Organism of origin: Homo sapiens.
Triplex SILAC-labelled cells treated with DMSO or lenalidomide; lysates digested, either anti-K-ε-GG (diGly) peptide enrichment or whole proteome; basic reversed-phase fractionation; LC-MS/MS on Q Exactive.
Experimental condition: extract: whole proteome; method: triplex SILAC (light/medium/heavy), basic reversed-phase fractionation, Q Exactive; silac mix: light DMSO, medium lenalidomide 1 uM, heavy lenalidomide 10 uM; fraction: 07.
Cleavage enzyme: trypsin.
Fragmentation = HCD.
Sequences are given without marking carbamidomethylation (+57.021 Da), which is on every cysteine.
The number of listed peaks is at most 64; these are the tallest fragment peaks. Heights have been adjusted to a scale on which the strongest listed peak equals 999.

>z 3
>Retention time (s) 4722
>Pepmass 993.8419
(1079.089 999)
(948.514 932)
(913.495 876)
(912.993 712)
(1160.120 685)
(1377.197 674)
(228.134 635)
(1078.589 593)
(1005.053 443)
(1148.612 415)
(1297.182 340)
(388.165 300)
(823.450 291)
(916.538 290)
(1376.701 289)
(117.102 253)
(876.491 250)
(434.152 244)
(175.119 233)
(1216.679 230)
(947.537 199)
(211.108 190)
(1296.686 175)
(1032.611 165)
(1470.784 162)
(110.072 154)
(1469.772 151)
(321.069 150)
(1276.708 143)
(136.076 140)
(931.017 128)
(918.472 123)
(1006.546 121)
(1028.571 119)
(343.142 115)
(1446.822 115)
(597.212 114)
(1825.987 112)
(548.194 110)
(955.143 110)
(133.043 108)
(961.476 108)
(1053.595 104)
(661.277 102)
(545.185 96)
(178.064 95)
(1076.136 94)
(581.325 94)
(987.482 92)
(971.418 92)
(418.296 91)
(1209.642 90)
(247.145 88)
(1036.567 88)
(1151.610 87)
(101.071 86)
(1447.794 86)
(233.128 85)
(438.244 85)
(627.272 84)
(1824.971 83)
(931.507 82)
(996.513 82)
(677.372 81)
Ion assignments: 175.119 y1 +R; 581.325 y4 +FMK; 823.450 y6 +IE; 1148.612 y9 +PLD; 1276.708 y10 +K; 1446.822 y12 +GL; 1824.971 y16; 912.993 y16(2+); 948.514 y17(2+) +A; 1005.053 y18(2+) +I; 1078.589 y19(2+) +F; 1160.120 y20(2+) +Y; 1296.686 y22(2+) +CL; 1376.701 y23(2+) +C; 228.134 b2 +VQ; 388.165 b3 +C; 548.194 b4 +C; 661.277 b5 +L; 971.418 b7 +YF; 1151.610 y20-17(2+); 211.108 b2-17; 321.069 int(CC); 434.152 int(CCL); 597.212 int(CCLY); 101.071 Imm-Q; 110.072 Imm-H; 133.043 Imm-C(cam); 136.076 Imm-Y; 913.495 y16(2+) M+1; 1079.089 y19(2+) M+1; 1297.182 y22(2+) M+1; 1377.197 y23(2+) M+1; 1825.987 y16 M+1
Match: VQCCLYFIAPSGHGLKPLDIEFMKR
Certainty: 0.99
Modified residues: only the fixed ones | Elemental formula: C135H211N35O35S3 | Matched intensity: 73% | Bond coverage: 14 of 24 | Protein: Septin-7 (SEPTIN7, Q16181) | Location: 158-182 | Observed mass: 2978.504 Da